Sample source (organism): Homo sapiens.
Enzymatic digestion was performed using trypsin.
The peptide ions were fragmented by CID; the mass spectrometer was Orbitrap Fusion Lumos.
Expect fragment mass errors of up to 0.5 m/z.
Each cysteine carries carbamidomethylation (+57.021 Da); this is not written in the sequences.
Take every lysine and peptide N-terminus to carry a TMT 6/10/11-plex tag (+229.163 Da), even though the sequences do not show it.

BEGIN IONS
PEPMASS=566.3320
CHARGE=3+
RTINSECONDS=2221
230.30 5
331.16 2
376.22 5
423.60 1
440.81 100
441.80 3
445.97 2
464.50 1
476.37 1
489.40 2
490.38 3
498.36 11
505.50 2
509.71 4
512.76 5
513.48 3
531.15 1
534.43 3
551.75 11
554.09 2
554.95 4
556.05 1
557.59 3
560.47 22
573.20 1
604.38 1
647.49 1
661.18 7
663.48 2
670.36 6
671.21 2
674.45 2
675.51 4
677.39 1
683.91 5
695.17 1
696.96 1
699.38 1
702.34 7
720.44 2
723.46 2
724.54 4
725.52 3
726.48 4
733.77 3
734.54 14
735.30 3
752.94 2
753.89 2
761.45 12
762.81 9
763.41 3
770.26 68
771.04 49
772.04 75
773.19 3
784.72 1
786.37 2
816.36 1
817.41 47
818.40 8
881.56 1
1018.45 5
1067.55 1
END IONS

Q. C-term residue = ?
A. Lysine, i.e. K.

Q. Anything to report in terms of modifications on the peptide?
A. Modifications to report: none.

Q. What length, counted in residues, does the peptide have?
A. 8 residues long.

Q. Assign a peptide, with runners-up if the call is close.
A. TQNEDFKK
Estimated probability: 99%
Also possible: -

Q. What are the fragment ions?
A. [(376.22, "y1"), (440.81, "y3++"), (489.40, "y4-H2O++"), (498.36, "y4++"), (560.47, "p-H2O+++"), (683.91, "y7++"), (702.34, "b4"), (817.41, "b5"), (818.40, "b5 isotope")]